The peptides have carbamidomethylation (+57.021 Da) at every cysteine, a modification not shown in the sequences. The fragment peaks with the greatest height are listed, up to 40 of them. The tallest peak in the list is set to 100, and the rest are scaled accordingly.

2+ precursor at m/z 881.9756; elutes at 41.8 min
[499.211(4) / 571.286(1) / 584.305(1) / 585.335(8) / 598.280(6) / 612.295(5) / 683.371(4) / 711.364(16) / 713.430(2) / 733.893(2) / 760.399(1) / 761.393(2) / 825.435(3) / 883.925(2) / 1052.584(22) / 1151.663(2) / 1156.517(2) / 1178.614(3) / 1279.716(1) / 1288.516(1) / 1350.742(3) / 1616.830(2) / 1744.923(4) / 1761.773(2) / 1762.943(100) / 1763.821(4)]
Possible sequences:
  LPSDAQVPNQKPPFPK	0.99
Modified residues: none
Theoretical neutral mass: 1761.9414 Da
Share of listed intensity explained: 91%
Bond coverage: 9 of 15
From protein: Titin-like isoform X1 (LOC113114497, A0A6P6QUP5)
Neutral mass: 1761.937 Da
Stretches of unproven order: P2-D4, P8-Q10, P12-F14
Peak assignments: 499.211 int PSDAQ, 584.305 a(6), 585.335 y(5), 598.280 int PSDAQV, 612.295 b(6), 683.371 a(7), 711.364 b(7), 713.430 y(6), 760.399 b(14)^2, 825.435 y(15)^2, 1052.584 y(9), 1151.663 y(10), 1178.614 b(11), 1279.716 y(11), 1350.742 y(12), 1616.830 b(15), 1762.943 precursor

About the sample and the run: Digestion was done with trypsin. What were the spectra measured on? timsTOF Pro.